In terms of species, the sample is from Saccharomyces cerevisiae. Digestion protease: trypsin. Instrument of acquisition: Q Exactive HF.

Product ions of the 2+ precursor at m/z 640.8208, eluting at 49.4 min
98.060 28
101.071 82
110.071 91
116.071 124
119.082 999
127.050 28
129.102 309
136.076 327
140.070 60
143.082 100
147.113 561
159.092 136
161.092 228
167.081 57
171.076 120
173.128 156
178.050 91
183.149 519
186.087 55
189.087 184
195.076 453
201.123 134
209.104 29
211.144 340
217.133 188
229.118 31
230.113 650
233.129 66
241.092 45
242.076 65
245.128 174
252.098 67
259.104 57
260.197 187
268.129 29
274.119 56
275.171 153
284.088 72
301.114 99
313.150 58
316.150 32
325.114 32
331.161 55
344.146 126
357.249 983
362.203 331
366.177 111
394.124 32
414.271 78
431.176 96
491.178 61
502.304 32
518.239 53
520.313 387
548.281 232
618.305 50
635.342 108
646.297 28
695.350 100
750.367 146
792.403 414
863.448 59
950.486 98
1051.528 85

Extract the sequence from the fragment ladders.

Precursor m/z = 640.8208, charge = 2+, neutral mass = 1279.627 Da.

y series (read from the C-terminus; start 19.018, water plus a proton):
y1 147.113: +128.095 = K
y2 260.197: +113.084 = L/I
y3 357.249: +97.052 = P
y4 520.313: +163.064 = Y
y5 635.342: +115.029 = D
y6 750.367: +115.025 = D
y7 863.448: +113.081 = L/I
y8 950.486: +87.038 = S
y9 1051.528: +101.042 = T
Interval from the last y ion to the full peptide (MH+): 229.11 = maybe Q + T; order not shown

b series read N-terminus first; origin at a proton (1.007):
b2 230.113: +229.106 = maybe Q + T; order not shown
b3 331.161: +101.048 = T

Together the steps give [229.106]TSLDDYPLK, with each open stretch written as its mass. Each L may be isoleucine.

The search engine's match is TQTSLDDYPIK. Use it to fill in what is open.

TQ accounts for the 229.106 gap (calc. 229.106).
The peptide's calculated mass is 1279.630 Da.

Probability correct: 99%
Peaks accounted for: {"357.25": "y3", "230.11": "b2", "147.11": "y1", "520.31": "y4", "136.08": "imm. Y", "129.10": "y1-H2O", "260.20": "y2", "750.37": "y6", "344.15": "internal LDD", "635.34": "y5", "950.49": "y8", "431.18": "internal SLDD", "1051.53": "y9", "101.07": "imm. Q", "491.18": "internal DDYP", "863.45": "y7", "313.15": "b3-H2O", "331.16": "b3", "502.30": "y4-H2O", "316.15": "internal SLD", "394.12": "internal DDY"}